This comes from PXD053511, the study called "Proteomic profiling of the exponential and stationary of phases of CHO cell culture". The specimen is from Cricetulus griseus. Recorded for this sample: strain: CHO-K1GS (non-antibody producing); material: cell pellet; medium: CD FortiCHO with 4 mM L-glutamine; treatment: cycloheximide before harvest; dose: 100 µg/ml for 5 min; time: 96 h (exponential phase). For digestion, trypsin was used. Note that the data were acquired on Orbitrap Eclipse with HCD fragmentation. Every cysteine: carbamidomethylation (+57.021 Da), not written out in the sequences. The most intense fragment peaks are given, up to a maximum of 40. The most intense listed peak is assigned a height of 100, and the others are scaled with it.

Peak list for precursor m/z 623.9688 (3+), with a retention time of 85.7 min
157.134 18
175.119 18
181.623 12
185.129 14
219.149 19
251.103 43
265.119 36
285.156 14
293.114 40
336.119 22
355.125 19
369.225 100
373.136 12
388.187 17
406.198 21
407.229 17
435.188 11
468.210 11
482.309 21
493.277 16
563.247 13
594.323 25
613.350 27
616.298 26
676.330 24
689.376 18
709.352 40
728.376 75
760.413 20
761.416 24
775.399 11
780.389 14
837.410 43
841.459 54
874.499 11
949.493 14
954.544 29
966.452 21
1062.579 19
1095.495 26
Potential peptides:
1. DYGVQLVEEGADTFQAK [99%]
Modifications: none | Mass error: +2.9 ppm | Intensity explained: 33% | Measured neutral mass: 1868.885 Da | Stretches of unproven order: D1-G3, F14-K17
Fragment annotation:
157.134 18 none
175.119 18 none
181.623 12 none
185.129 14 none
219.149 19 none
251.103 43 a2
265.119 36 none
285.156 14 internal-GVQ
293.114 40 none
336.119 22 b3
355.125 19 none
369.225 100 none
373.136 12 internal-EGAD
388.187 17 none
406.198 21 none
407.229 17 none
435.188 11 b4
468.210 11 none
482.309 21 none
493.277 16 y4
563.247 13 b5
594.323 25 y5
613.350 27 none
616.298 26 none
676.330 24 b6
689.376 18 none
709.352 40 y6
728.376 75 none
760.413 20 none
761.416 24 none
775.399 11 b7
780.389 14 y7
837.410 43 y8
841.459 54 none
874.499 11 none
949.493 14 none
954.544 29 none
966.452 21 y9
1062.579 19 none
1095.495 26 y10
Probably mixed in: EYLLDMIPPR [z=2] - 175.12 is y1; 293.11 is b2; 369.23 is y3; 406.20 is b3; 482.31 is y4; 613.35 is y5; 728.38 is y6; 841.46 is y7; 954.54 is y8